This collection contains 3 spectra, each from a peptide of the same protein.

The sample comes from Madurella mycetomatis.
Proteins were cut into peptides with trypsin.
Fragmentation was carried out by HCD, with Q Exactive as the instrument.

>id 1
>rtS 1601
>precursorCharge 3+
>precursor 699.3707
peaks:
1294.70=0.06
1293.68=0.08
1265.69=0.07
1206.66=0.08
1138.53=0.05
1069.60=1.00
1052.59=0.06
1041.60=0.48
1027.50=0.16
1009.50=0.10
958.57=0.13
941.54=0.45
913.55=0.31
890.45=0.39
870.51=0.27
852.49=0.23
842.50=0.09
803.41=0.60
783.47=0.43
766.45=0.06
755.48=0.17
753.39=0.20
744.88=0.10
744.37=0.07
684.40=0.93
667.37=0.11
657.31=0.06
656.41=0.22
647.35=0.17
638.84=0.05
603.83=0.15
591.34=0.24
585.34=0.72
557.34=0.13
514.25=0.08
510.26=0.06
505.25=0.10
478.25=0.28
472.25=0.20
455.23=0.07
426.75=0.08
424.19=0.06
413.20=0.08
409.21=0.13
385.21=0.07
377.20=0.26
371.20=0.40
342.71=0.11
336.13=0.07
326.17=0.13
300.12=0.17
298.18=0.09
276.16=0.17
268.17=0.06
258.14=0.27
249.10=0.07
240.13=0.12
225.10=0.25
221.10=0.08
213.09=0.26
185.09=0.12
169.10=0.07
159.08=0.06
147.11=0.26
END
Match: RVDTIVVSAQHSPDITTEK
Confidence in the match: 0.99
Runners-up: none close
Marked peaks: y1 (147.11) | int. SA (159.08) | int. SP (185.09) | int. PD (213.09) | int. HS (225.10) | y2-H2O (258.14) | y2 (276.16) | int. SPD (300.12) | int. PDI (326.17) | b6^2 (342.71) | b3 (371.20) | y3 (377.20) | int. SPDI (413.20) | int. SAQH (424.19) | b8-H2O^2 (426.75) | b4 (472.25) | y4 (478.25) | y9-H2O^2 (505.25) | y9^2 (514.25) | a5 (557.34) | b5 (585.34) | y5 (591.34) | b11^2 (603.83) | b12-NH3^2 (638.84) | b12^2 (647.35) | a6 (656.41) | int. PDITTE (657.31) | b6-NH3 (667.37) | b6 (684.40) | b14^2 (753.39) | a7 (755.48) | b7-NH3 (766.45) | b7 (783.47) | y7 (803.41) | a8 (842.50) | b8-H2O (852.49) | b8 (870.51) | y8 (890.45) | a9 (913.55) | b9 (941.54) | y9-H2O (1009.50) | y9 (1027.50) | a10 (1041.60) | b10 (1069.60) | y10-NH3 (1138.53) | b11 (1206.66)

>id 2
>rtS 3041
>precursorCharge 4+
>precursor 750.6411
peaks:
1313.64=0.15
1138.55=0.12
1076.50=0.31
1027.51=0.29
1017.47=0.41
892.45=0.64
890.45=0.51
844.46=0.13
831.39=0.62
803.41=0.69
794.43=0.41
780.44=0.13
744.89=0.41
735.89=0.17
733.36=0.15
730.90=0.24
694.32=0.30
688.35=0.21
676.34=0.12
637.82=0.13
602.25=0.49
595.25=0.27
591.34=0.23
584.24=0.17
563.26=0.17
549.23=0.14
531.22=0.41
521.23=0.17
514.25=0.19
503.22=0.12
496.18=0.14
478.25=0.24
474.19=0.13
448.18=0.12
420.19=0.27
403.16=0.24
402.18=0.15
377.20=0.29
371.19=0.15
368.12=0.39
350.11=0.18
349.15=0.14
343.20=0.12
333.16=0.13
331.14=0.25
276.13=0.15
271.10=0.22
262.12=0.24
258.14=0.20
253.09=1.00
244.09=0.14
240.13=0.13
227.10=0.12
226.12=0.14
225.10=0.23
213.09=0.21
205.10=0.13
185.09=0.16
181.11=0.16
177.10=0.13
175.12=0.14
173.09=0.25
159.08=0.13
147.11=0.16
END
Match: HDN[+0.9840]GAVVPLRVDTIVVSAQHSPDITTEK
Confidence in the match: 0.98
Runners-up: none close
Marked peaks: y1 (147.11) | int. SA (159.08) | int. SP (185.09) | int. PD (213.09) | a2 (225.10) | int. N[+0.9840]GA (244.09) | b2 (253.09) | y2-H2O (258.14) | b3-H2O (350.11) | b3 (368.12) | y3 (377.20) | y4 (478.25) | b5 (496.18) | y9^2 (514.25) | y5 (591.34) | b6 (595.25) | b12^2 (637.82) | b13^2 (688.35) | b7 (694.32) | b14-H2O^2 (735.89) | b14^2 (744.89) | b15^2 (794.43) | y7 (803.41) | y8 (890.45) | y9 (1027.51) | y12 (1313.64)

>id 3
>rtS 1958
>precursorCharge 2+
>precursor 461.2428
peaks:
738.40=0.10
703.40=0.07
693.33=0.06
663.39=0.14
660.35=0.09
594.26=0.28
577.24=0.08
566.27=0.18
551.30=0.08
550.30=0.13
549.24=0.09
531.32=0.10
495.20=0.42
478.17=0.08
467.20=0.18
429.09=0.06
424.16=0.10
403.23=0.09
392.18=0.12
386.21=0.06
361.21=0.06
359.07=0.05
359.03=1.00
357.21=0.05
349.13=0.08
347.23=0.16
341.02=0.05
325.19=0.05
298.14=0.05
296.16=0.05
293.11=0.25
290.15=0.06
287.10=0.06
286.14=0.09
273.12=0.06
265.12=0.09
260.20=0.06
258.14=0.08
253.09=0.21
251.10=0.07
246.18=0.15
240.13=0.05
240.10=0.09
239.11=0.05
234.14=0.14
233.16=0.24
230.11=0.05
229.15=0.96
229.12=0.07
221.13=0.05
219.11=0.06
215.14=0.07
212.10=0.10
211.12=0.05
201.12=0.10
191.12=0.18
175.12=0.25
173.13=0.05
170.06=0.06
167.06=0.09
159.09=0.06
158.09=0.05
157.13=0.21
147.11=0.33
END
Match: HDNGAVVPL
Confidence in the match: 0.98
Runners-up: none close
Marked peaks: y2 (229.15) | b2 (253.09) | int. DNG (287.10) | b3-H2O (349.13) | b4 (424.16) | a5 (467.20) | b5-NH3 (478.17) | b5 (495.20) | a6 (566.27) | b6-NH3 (577.24) | b6 (594.26) | b7 (693.33)

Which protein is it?
S-adenosylmethionine synthase (MMYC01_209380, A0A175VQG1).

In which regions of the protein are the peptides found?
HDNGAVVPL (200-208), HDNGAVVPLRVDTIVVSAQHSPDITTEK (200-227), RVDTIVVSAQHSPDITTEK (209-227).

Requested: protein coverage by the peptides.
Residues covered: 28; residues in the protein: 406; coverage: 7%.